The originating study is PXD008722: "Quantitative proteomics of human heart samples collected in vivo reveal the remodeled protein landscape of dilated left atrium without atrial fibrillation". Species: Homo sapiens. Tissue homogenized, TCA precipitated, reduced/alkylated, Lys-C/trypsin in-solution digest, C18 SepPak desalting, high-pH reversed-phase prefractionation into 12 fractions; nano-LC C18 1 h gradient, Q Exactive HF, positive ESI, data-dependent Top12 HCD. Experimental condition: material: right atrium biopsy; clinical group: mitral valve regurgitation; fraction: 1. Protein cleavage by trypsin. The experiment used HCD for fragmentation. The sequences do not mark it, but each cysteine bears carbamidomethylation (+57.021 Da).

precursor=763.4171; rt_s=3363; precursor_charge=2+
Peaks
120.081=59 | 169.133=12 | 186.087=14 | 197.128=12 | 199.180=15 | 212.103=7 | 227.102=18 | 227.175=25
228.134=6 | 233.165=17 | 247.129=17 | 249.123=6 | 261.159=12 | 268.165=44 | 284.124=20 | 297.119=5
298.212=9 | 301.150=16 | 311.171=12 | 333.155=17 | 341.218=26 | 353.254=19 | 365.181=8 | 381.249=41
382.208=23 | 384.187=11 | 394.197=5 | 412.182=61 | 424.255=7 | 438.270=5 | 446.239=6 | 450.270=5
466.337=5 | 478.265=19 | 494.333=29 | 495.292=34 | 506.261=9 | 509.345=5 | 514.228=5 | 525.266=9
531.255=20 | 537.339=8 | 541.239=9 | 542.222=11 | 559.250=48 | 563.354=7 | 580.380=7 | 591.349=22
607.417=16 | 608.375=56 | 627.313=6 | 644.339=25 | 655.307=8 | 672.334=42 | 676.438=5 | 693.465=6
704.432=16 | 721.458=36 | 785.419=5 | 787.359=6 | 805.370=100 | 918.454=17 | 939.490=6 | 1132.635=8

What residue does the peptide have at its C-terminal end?
Aspartate, i.e. D.

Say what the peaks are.
  120.081 Imm-F
  199.180 a2+
  227.175 b2+
  247.129 y2+
  268.165 int. PVA
  284.124 int. PEG
  311.171 int. NPV
  333.155 int. GQF
  341.218 b3+
  381.249 int. PVAI
  382.208 int. NPVA
  394.197 y3+
  412.182 int. PEGQ
  424.255 int. LNPV
  438.270 b4+
  446.239 int. GQFI
  509.345 a5+
  537.339 b5+
  559.250 int. PEGQF
  580.380 a6+
  591.349 b6-NH3+
  608.375 b6+
  672.334 int. PEGQFI
  693.465 a7+
  704.432 b7-NH3+
  721.458 b7+
  787.359 y7-H2O+
  805.370 y7+
  918.454 y8+
  1132.635 b11+

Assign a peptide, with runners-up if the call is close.
  ILNPVAIPEGQFID: almost certain, 99%

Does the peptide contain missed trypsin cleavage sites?
Zero.

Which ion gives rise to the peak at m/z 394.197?
m/z 394.197, ion y3+, the last 3 residues (FID), charge 1+.

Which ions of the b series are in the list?
b2, b3, b4, b5, b6, b7 and b11.

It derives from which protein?
Myosin-6 (MYH6, P13533), residues 726 to 739.